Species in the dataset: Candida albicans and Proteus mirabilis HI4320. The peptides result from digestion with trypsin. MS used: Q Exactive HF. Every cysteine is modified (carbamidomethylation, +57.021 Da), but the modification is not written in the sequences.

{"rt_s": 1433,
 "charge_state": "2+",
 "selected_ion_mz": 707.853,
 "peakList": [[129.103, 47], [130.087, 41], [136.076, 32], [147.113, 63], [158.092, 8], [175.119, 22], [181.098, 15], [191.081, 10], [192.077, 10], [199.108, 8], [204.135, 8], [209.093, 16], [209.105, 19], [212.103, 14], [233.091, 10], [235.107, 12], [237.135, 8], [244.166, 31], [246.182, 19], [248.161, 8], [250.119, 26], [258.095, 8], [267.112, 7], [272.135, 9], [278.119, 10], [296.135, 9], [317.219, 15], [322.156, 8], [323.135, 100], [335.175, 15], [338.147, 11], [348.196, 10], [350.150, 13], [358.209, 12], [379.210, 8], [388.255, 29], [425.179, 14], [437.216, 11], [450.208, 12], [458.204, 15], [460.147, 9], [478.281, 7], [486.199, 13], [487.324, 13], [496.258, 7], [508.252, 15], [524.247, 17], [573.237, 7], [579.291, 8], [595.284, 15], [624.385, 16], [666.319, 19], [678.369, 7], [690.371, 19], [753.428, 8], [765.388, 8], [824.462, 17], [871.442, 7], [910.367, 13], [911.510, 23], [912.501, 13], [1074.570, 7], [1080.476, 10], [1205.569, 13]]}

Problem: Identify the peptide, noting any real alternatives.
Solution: {"EPNYSAEHVAAVK": 0.99}

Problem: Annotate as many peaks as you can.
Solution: 129.103 is y(1)-H2O+ | 130.087 is y(1)-NH3+ | 136.076 is imm. Y | 147.113 is y(1)+ | 199.108 is a(2)+ | 209.093 is b(2)-H2O+ | 212.103 is internal PN | 237.135 is internal HV | 246.182 is y(2)+ | 317.219 is y(3)+ | 323.135 is b(3)-H2O+ | 338.147 is internal AEH | 379.210 is internal HVAA | 388.255 is y(4)+ | 425.179 is internal SAEH | 437.216 is internal AEHV | 486.199 is b(4)-H2O+ | 487.324 is y(5)+ | 573.237 is b(5)-H2O+ | 624.385 is y(6)+ | 753.428 is y(7)+ | 824.462 is y(8)+ | 910.367 is b(8)-H2O+ | 1074.570 is y(10)+ | 1080.476 is b(10)-H2O+

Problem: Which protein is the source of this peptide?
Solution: Phospho-2-dehydro-3-deoxyheptonate aldolase (aroG, B4ESS9, Proteus mirabilis), residues 238 to 250.

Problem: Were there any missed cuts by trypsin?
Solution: No missed cleavages.

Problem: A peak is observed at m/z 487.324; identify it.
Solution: The peak at m/z 487.324 is assigned to y(5)+, which represents the last 5 residues (VAAVK), charge 1+.